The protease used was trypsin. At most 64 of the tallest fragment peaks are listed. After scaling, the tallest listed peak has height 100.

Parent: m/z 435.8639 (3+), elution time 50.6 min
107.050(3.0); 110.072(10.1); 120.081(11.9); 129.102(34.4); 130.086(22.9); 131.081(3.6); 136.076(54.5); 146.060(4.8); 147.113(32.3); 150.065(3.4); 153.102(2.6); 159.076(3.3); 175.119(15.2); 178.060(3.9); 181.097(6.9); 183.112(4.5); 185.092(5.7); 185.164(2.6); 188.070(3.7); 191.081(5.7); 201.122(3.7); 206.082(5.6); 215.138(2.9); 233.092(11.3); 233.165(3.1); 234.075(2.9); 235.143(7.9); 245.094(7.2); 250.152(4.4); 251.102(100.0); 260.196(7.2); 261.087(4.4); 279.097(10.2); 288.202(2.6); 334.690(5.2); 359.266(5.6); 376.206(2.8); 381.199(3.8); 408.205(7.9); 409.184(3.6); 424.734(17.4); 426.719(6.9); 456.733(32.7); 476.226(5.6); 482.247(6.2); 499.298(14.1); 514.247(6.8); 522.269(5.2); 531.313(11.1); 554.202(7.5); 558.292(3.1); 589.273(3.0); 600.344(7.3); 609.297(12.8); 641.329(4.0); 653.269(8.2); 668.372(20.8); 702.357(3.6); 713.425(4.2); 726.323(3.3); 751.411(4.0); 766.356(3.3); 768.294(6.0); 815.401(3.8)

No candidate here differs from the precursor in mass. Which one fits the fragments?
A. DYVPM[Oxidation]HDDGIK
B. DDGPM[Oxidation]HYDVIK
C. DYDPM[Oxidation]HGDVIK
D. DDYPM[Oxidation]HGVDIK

Option C: DYDPM[Oxidation]HGDVIK. Matches among the b and y ions: 4 for A, 3 for B, 11 for C and 8 for D.

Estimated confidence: firm, 99%
Fragment matches:
147.113	y1
260.196	y2
359.266	y3
531.313	y5
668.372	y6
334.690	y6++
815.401	y7
408.205	y7++
456.733	y8++
514.247	y9++
279.097	b2
129.102	y1-H2O
130.086	y1-NH3
751.411	y7-CH4SO
376.206	y7-CH4SO++
424.734	y8-CH4SO++
482.247	y9-CH4SO++
261.087	b2-H2O
768.294	b7-CH4SO
251.102	a2
245.094	PM[Oxidation] internal
409.184	HGDV internal
554.202	PM[Oxidation]HGD internal
653.269	PM[Oxidation]HGDV internal
110.072	imm H
136.076	imm Y